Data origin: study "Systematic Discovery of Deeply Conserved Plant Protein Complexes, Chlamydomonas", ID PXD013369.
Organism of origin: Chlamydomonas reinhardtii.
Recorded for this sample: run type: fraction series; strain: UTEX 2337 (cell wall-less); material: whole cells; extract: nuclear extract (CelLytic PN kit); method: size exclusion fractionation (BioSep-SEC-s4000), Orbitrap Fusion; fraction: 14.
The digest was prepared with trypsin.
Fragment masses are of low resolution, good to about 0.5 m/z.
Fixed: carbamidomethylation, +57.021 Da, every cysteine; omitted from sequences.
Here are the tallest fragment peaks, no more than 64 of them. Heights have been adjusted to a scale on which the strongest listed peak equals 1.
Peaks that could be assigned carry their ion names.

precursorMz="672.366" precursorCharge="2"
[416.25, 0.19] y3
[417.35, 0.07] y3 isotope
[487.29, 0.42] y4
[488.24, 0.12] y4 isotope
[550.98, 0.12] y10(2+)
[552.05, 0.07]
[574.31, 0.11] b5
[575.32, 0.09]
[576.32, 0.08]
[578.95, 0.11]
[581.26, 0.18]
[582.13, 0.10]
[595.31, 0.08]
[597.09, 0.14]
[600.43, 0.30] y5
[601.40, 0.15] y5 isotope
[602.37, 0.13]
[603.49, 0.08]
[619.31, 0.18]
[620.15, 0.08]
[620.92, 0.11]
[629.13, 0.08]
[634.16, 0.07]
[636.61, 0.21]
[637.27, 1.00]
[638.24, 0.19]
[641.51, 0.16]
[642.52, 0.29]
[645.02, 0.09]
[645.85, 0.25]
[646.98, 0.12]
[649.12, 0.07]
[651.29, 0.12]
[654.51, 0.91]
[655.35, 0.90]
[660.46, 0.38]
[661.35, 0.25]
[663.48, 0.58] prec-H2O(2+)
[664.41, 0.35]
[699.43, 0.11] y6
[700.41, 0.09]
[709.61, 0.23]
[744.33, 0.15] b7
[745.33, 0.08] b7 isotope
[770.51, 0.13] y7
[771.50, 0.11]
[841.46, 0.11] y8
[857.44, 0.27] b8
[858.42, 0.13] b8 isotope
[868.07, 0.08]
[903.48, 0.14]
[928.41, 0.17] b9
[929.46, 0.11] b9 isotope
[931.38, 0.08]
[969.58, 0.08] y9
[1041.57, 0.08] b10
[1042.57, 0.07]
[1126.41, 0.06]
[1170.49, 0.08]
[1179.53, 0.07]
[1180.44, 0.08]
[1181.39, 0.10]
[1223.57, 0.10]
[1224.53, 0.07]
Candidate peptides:
* GWMQAAVLAIQR, 99%
Modifications: none | Molecular formula: C60H98N18O15S | Calculated mass: 1342.7180 Da | Backbone bonds with an ion: 9 of 11 | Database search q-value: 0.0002 | From protein: Uncharacterized protein (CHLRE_07g324000v5, A0A2K3DJ82) | Position in protein: 515-526 | Taxon: Chlamydomonas reinhardtii